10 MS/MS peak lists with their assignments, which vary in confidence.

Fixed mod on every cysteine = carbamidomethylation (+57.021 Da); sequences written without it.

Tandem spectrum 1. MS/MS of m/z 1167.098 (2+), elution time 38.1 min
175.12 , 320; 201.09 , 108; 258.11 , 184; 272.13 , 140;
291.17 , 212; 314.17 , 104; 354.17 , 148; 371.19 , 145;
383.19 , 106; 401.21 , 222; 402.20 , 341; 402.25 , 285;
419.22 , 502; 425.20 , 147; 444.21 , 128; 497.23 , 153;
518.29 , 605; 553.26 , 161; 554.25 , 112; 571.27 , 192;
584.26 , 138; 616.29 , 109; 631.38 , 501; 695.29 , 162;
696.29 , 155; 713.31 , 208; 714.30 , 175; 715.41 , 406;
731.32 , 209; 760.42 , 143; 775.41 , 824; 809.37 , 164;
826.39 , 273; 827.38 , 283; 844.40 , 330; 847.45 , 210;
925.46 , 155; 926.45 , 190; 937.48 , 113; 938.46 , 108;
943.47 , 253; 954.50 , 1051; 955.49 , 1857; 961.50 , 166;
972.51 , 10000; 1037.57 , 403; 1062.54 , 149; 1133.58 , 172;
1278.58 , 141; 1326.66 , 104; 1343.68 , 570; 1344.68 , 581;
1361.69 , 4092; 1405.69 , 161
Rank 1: TKTEELNREVATNSELVQSGK
Chance of being right: 99%
Alternatives: none
Elemental formula: C96H165N29O38
Protein match: Keratin, type I cytoskeletal 14 (KRT14, P02533)
Protein positions: 308-328
Residues the ladder does not order: T1-E4, E5-R8, E9-V10, S19-K21
What each peak is: y3 (291.17) | b3-17 (314.17) | y4-18 (401.21) | y4-17 (402.20) | y4 (419.22) | NSEL internal (444.21) | y5 (518.29) | b5-18 (571.27) | y6 (631.38) | y7 (760.42) | y8 (847.45) | y17(2+) (937.48) | b8-18 (954.50) | b8-17 (955.49) | y9 (961.50) | b8 (972.51) | y10 (1062.54) | y11 (1133.58) | y13-18 (1343.68) | y13-18 isotope (1344.68) | y13 (1361.69)

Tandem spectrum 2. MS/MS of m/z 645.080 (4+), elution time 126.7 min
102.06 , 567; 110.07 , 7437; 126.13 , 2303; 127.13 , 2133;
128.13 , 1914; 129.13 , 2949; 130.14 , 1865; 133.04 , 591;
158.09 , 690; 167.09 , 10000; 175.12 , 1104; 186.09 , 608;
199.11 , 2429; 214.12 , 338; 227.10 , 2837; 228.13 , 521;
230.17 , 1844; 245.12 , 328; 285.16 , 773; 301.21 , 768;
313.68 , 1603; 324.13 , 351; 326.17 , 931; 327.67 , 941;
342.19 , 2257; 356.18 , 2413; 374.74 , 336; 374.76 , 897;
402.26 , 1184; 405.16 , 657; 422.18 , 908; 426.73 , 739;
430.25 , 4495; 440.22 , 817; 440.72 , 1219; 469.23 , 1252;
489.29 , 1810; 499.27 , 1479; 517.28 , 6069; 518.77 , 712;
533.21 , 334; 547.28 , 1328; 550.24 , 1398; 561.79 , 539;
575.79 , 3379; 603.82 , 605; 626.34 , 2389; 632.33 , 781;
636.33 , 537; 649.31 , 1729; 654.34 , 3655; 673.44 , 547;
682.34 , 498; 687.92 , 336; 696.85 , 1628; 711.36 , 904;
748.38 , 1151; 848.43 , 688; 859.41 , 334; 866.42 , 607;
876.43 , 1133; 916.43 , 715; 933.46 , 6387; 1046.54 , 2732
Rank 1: CRAKSHPEVSIEHLGQVVQCSR
Chance of being right: 90%
Alternatives: none
Elemental formula: C106H177N37O34S2
Protein match: Mucin-5AC (MUC5AC, P98088)
Residues the ladder does not order: C1-H13, C20-S21
What each peak is: E immonium (102.06) | H immonium (110.07) | a1 (133.04) | y1-17 (158.09) | y1 (175.12) | y2-17 (245.12) | GQV internal (285.16) | PEV internal (326.17) | y3-17 (405.16) | y3 (422.18) | y4-17 (533.21) | y4 (550.24) | y5 (649.31) | y6 (748.38) | y7-17 (859.41) | y7 (876.43) | y8-17 (916.43) | y8 (933.46) | y9 (1046.54)

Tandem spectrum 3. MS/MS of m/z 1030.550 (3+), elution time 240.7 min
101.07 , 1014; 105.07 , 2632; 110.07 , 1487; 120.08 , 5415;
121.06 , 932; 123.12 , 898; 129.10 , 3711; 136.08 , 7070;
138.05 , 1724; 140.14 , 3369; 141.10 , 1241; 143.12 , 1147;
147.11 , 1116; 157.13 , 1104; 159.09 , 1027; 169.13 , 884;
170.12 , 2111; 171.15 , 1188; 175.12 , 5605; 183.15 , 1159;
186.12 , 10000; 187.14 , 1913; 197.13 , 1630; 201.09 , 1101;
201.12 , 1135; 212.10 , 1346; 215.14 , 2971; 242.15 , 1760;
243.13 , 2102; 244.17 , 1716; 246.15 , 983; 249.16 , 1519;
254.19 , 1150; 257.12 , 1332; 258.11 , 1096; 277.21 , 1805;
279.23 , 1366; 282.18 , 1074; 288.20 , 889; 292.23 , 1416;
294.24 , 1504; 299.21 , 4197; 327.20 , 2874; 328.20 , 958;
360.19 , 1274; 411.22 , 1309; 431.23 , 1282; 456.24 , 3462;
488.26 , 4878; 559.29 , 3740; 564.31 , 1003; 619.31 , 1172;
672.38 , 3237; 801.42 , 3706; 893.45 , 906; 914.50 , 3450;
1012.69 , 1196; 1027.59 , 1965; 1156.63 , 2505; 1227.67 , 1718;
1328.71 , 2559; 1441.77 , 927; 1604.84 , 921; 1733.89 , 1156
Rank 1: RVGAGAPVYMAAVLEYLTAEILELAGNAAR
Chance of being right: 90%
Alternatives: none
Elemental formula: C138H225N37O41S
Residues the ladder does not order: R1-L14, E15-L17, N27-A28
What each peak is: b2-17(2+) (120.08) | Y immonium (136.08) | y1 (175.12) | AAV internal (242.15) | y2 (246.15) | NAA internal (257.12) | PVY internal (360.19) | y4 (431.23) | y5 (488.26) | y6 (559.29) | y7 (672.38) | y8 (801.42) | y9 (914.50) | y10 (1027.59) | y11 (1156.63) | y12 (1227.67) | y13 (1328.71) | y16 (1733.89)

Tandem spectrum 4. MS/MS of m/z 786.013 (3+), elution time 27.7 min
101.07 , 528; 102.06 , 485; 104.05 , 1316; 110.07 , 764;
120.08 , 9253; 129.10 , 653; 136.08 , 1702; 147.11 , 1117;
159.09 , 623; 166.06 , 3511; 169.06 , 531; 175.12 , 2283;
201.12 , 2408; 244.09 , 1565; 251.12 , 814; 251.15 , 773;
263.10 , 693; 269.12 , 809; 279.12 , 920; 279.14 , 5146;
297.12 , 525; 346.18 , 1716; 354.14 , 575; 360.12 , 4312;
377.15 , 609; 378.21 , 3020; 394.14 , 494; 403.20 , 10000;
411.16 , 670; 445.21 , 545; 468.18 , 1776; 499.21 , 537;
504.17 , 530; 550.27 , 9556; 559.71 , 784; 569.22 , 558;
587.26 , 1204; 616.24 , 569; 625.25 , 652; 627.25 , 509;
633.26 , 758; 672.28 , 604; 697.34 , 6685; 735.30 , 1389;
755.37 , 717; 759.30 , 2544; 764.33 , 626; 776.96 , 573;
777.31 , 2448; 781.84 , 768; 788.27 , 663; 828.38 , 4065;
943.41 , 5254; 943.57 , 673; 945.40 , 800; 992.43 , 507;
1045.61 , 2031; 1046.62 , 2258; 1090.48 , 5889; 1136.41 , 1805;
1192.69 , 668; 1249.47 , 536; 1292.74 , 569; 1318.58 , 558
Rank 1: GSGSPSFSSPM[Oxidation]DIFDMFFGGGGR
Chance of being right: 90%
Alternatives: none
Elemental formula: C103H146N26O34S2
Protein match: DnaJ homolog subfamily A member 4 (DNAJA4, Q8WW22)
Protein positions: 76-98
Residues the ladder does not order: G1-S9, P10-M11, D12-I13
What each peak is: M immonium (104.05) | F immonium (120.08) | y1 (175.12) | MF-28 internal (251.12) | FD internal (263.10) | MF internal (279.12) | y4 (346.18) | PM[Oxidation]D internal (360.12) | FDM internal (394.14) | y5 (403.20) | y6 (550.27) | y7 (697.34) | PM[Oxidation]DIFD internal (735.30) | y14(2+) (781.84) | y8 (828.38) | y9 (943.41) | y10 (1090.48) | y12 (1318.58)

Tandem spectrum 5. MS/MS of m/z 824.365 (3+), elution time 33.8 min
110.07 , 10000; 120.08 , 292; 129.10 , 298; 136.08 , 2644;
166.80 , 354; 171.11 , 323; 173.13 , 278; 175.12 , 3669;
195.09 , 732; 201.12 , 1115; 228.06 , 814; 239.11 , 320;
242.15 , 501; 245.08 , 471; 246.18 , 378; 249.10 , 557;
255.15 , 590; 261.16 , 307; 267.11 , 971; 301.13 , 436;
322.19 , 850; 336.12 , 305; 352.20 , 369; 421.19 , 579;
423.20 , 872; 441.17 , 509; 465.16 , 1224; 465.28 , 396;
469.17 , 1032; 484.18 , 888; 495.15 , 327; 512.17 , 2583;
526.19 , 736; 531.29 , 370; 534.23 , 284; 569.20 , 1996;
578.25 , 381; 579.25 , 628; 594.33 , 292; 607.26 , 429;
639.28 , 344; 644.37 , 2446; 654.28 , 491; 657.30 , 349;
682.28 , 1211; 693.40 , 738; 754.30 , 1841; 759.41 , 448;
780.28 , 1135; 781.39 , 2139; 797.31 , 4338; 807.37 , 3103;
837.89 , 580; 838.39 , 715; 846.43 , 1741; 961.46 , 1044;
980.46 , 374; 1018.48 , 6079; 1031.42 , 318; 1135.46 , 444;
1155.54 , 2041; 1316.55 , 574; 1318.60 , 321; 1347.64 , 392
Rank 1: [Carbamyl]-SDEHGIDPTGTYHGDSDLQLDR
Chance of being right: 99%
Alternatives: none
Elemental formula: C101H151N31O42
Protein match: Tubulin beta chain (TUBB, P07437)
Protein positions: 25-46
Residues the ladder does not order: S1-H4, P8-T11, Q19-D21
What each peak is: H immonium (110.07) | Y immonium (136.08) | GI internal (171.11) | y1 (175.12) | HG internal (195.09) | b2-18 (228.06) | EH-28 internal (239.11) | LQ internal (242.15) | DE internal (245.08) | EH-18 internal (249.10) | EH internal (267.11) | YH internal (301.13) | HGID internal (423.20) | a4 (484.18) | b4 (512.17) | y4 (531.29) | b5 (569.20) | y5 (644.37) | a6 (654.28) | PTGTYH internal (657.30) | b6 (682.28) | y6 (759.41) | b7 (797.31) | y15(2+) (837.89) | y15(2+) isotope (838.39) | y7 (846.43) | y8 (961.46) | y18(2+) (980.46) | y9 (1018.48) | b11-18 (1135.46) | y10 (1155.54) | b12 (1316.55) | y11 (1318.60)

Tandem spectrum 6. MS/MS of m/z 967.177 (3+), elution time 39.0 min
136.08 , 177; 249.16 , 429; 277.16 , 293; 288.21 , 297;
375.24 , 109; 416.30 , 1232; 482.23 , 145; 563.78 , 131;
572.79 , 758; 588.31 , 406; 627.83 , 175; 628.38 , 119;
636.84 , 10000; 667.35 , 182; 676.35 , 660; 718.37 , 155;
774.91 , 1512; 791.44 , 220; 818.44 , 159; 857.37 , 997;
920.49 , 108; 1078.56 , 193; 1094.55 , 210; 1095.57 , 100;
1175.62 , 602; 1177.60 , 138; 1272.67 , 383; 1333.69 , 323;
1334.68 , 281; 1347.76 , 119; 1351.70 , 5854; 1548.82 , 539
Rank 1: [Carbamyl]-EPVRAASERRRLYPPSAEYPDLRK
Chance of being right: 90%
Alternatives: none
Elemental formula: C126H203N41O38
Protein match: Creatine kinase U-type, mitochondrial (CKMT1A, P12532)
Protein positions: 35-58
Residues the ladder does not order: E1-A6, S7-R11, S16-A17, P20-D21, L22-K24
What each peak is: Y immonium (136.08) | LY-28 internal (249.16) | LY internal (277.16) | y3 (416.30) | y10(2+) (588.31) | y11-18(2+) (627.83) | y5 (628.38) | y11(2+) (636.84) | b6 (667.35) | y12(2+) (718.37) | y13(2+) (774.91) | y6 (791.44) | y7 (920.49) | y9 (1078.56) | y10 (1175.62) | y11 (1272.67) | y13 (1548.82)

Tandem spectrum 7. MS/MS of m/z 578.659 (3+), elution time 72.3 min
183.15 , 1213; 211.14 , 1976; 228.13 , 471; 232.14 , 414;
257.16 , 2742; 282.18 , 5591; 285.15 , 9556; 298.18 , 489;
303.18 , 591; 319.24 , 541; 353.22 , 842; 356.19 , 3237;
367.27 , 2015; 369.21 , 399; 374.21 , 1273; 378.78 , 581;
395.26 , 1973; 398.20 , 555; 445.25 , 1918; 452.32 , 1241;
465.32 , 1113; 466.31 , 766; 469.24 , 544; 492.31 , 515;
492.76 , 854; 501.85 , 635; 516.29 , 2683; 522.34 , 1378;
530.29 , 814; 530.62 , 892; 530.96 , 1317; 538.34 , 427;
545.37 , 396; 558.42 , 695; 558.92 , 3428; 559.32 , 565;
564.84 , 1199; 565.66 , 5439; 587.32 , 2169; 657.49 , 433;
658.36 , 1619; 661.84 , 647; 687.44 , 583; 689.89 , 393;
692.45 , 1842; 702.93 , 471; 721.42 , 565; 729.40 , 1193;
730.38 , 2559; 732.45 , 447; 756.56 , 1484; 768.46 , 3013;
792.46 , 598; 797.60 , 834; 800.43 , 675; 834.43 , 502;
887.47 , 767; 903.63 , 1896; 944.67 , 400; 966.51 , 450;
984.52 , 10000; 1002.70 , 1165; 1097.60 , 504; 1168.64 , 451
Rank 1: [Carbamyl]-GALAPLAIPSAAAAAAAAGR
Chance of being right: 99%
Alternatives: none
Elemental formula: C75H128N24O23
Protein match: Polypyrimidine tract-binding protein 1 (PTBP1, P26599)
Protein positions: 332-351
Residues the ladder does not order: G1-L3, P5-L6, G19-R20
What each peak is: PL-28 internal (183.15) | PL internal (211.14) | y2 (232.14) | a3 (257.16) | LAP internal (282.18) | b3 (285.15) | IPS internal (298.18) | y3 (303.18) | ALAP internal (353.22) | b4 (356.19) | AIPS internal (369.21) | y4 (374.21) | LAPL internal (395.26) | PSAAA internal (398.20) | y5 (445.25) | PSAAAA internal (469.24) | y12(2+) (492.76) | y6 (516.29) | y7 (587.32) | y8 (658.36) | y16(2+) (689.89) | y9 (729.40) | y10 (800.43) | y11 (887.47) | y12-18 (966.51) | y12 (984.52) | y13 (1097.60) | y14 (1168.64)

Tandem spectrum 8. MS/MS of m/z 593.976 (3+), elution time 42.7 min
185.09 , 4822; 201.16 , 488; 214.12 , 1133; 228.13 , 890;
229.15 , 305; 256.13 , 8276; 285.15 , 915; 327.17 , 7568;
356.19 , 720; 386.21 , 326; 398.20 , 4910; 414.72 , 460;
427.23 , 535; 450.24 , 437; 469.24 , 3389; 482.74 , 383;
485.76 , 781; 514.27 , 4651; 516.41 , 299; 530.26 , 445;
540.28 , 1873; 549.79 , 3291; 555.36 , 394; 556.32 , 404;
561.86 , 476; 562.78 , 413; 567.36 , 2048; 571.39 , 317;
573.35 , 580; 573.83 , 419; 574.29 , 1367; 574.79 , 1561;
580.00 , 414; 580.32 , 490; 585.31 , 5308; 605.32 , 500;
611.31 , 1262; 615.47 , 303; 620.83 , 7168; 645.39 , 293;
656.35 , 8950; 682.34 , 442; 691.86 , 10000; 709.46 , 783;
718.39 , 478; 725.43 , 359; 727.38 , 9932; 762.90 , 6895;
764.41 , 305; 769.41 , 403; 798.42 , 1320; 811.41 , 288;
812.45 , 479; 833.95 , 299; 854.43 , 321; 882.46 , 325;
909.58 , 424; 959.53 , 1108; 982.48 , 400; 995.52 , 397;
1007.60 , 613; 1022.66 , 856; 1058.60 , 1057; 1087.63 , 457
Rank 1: [Acetyl]-AAAAAAAALSGTTGPFSFR
Chance of being right: 90%
Alternatives: none
Elemental formula: C79H122N22O25
Residues the ladder does not order: L9-T12, T13-R19
What each peak is: b2 (185.09) | AAA internal (214.12) | a3 (228.13) | b3 (256.13) | AAAA internal (285.15) | b4 (327.17) | b5 (398.20) | b6 (469.24) | b7 (540.28) | y11(2+) (585.31) | b8 (611.31) | y12(2+) (620.83) | y13(2+) (656.35) | y14(2+) (691.86) | y15(2+) (727.38) | y16(2+) (762.90) | y17(2+) (798.42) | y7 (811.41) | y18(2+) (833.95)

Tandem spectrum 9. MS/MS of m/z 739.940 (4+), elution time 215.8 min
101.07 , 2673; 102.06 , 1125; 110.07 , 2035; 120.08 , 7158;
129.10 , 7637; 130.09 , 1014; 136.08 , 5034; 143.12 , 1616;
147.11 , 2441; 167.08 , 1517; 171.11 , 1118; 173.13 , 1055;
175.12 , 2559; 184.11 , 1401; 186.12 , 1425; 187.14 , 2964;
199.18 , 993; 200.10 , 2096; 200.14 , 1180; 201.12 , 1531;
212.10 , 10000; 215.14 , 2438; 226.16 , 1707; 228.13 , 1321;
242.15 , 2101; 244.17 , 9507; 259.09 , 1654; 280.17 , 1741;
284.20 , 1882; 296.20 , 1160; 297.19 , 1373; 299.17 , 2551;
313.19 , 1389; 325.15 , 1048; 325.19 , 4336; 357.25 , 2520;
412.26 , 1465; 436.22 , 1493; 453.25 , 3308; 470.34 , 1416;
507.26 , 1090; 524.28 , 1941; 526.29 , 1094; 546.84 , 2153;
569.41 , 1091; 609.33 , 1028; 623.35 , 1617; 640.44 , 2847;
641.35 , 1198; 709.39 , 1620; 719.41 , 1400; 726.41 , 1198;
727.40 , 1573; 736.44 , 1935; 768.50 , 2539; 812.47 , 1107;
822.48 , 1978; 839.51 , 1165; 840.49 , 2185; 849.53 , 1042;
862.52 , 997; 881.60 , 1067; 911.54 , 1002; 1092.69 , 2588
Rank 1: EELNKLLGKVTIAQ[Deamidated]GGVLPNIQAVLLPK
Chance of being right: 70%
Alternatives: EELNKLLGKVTIAQGGVLPNIQAVLLPK isolated at M+1 (20%)
The 1 Da shift has two readings: isotope or deamidation.
What each peak is (best match): Q immonium (101.07) | a1 (102.06) | y1-18 (129.10) | y1-17 (130.09) | y1 (147.11) | y2-18 (226.16) | y2 (244.17) | b2 (259.09) | LLG internal (284.20) | QAV internal (299.17) | IQA internal (313.19) | LPN internal (325.19) | y3 (357.25) | IQAV internal (412.26) | PNIQ internal (453.25) | y4 (470.34) | PNIQA internal (524.28) | y10(2+) (546.84) | y5 (569.41) | PNIQAV internal (623.35) | y6 (640.44) | b6-18 (709.39) | b6 (727.40) | y7 (768.50) | b7-18 (822.48) | b7 (840.49) | y8 (881.60) | y10 (1092.69)

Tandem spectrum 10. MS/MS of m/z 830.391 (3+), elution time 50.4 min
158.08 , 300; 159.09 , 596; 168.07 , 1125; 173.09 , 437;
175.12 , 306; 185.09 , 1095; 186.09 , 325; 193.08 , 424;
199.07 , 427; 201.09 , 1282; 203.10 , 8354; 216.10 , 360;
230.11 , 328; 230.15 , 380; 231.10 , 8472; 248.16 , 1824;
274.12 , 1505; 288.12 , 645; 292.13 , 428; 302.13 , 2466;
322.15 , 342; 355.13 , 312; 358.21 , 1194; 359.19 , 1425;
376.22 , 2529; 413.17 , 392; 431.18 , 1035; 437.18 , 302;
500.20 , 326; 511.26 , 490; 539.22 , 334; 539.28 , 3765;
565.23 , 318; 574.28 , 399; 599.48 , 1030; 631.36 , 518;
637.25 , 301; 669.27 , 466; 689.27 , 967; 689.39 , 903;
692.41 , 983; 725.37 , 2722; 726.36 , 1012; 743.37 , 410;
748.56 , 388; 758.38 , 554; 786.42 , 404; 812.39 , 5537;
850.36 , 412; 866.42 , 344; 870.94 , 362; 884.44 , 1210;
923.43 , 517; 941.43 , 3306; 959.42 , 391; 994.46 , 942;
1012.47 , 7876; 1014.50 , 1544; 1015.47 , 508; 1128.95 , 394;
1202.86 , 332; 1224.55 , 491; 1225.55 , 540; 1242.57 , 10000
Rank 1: QYEEIANRSRTEAESWYQTK
Chance of being right: 90%
Alternatives: none
Elemental formula: C107H161N31O38
Protein match: Keratin, type II cytoskeletal 5 (KRT5, P13647)
Protein positions: 345-364
Residues the ladder does not order: Q1-Y2, E3-R10, T11-E12, T19-K20
What each peak is: W immonium (159.09) | EA-28 internal (173.09) | AN internal (186.09) | EA internal (201.09) | TE-28 internal (203.10) | QT internal (230.11) | y2-18 (230.15) | TE internal (231.10) | y2 (248.16) | b2-18 (274.12) | AES internal (288.12) | b2 (292.13) | TEA internal (302.13) | y3-18 (358.21) | y3-17 (359.19) | y3 (376.22) | TEAE internal (431.18) | SWY internal (437.18) | y4 (539.28) | y5 (725.37) | y6 (812.39) | y7-18 (923.43) | y7 (941.43) | y8-18 (994.46) | y8 (1012.47) | y10-18 (1224.55) | y10-17 (1225.55) | y10 (1242.57)

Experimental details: Species of origin: Homo sapiens. Frag. method: HCD.